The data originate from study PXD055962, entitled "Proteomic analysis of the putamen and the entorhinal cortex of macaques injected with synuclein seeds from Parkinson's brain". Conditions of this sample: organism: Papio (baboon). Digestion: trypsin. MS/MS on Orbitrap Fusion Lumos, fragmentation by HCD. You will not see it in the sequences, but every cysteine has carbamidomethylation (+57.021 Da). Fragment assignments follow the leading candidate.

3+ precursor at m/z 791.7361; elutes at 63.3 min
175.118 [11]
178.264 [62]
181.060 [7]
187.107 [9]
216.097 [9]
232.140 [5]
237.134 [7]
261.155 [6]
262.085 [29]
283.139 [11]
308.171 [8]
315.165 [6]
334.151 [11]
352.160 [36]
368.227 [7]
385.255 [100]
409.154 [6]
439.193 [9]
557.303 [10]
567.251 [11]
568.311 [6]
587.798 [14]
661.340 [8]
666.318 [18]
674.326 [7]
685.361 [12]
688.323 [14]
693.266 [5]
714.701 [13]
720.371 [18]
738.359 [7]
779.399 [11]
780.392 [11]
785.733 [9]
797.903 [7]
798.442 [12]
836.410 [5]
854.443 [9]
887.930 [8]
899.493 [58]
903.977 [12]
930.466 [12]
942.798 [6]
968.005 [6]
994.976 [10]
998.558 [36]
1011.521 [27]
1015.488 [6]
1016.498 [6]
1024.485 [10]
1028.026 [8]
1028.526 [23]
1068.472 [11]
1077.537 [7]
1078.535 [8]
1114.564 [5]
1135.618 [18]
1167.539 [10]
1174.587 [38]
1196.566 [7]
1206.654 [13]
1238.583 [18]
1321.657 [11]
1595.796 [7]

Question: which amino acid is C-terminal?
Arginine, R.

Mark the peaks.
175.118 y1 +R | 385.255 y3 +PL | 557.303 y5 +GD | 685.361 y6 +Q | 798.442 y7 +L | 899.493 y8 +T | 998.558 y9 +V | 1135.618 y10 +H | 568.311 y10++ | 1206.654 y11 +A | 797.903 y14++ +CEV | 854.443 y15++ +I | 903.977 y16++ +V | 968.005 y17++ +Q | 1011.521 y18++ +S | 720.371 y19+++ +H | 352.160 b3 +DVH | 439.193 b4 +S | 567.251 b5 +Q | 666.318 b6 +V | 779.399 b7 +I | 1068.472 b9 +CE | 1167.539 b10 +V | 1238.583 b11 +A | 688.323 b12++ +H | 994.976 b18++ | 368.227 y3-NH3 | 334.151 b3-H2O | 836.410 b15-NH3++ | 187.107 a2 | 785.733 precursor-H2O+++ | 216.097 internal SQ | 237.134 internal VH | 308.171 internal VAH | 315.165 internal SQV

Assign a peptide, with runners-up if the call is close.
DVHSQVICEVAHVTLQGDPLR (very high)